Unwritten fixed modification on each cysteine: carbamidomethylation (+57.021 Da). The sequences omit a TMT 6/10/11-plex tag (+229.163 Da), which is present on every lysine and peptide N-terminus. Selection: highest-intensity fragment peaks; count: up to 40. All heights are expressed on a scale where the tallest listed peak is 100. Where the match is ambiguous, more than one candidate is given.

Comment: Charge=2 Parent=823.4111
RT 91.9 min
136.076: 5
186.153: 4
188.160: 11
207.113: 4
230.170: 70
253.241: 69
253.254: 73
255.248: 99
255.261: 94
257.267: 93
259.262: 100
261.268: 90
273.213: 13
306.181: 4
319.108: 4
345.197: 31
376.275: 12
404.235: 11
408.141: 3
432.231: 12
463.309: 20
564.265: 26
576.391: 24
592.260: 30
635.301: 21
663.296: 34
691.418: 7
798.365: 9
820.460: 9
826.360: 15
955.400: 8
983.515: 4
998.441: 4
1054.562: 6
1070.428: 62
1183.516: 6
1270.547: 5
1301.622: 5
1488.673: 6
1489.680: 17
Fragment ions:
mz,ion
376.275,y(1)
463.309,y(2)
576.391,y(3)
691.418,y(4)
820.460,y(5)
983.515,y(6)
1054.562,y(7)
1301.622,y(9)
345.197,b(1)
432.231,b(2)
592.260,b(3)
663.296,b(4)
826.360,b(5)
955.400,b(6)
1070.428,b(7)
1183.516,b(8)
1270.547,b(9)
404.235,a(2)
564.265,a(3)
635.301,a(4)
798.365,a(5)
319.108,internal SCA
408.141,internal YED
136.076,imm(Y)
230.170,tag ion
Proposed peptide: DSCAYEDISK 99%
Molecular formula: C64[13C]8H114N14[15N]2O25S | Theoretical neutral mass: 1644.8071 Da | Precursor error: +0.3 ppm | Matched intensity: 39% | Measured neutral mass: 1644.808 Da

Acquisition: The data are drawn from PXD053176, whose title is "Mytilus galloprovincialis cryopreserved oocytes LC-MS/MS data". The analysed material came from Mytilus galloprovincialis. The sample: material: oocytes; multiplexed conditions: seawater control, DMSO 1.5 M, ethylene glycol 1.5 M, each cryoprotectant with flash freezing or monitored slow freezing; fraction: 2. The digest was prepared with trypsin. For these measurements the instrument was LTQ Orbitrap Elite.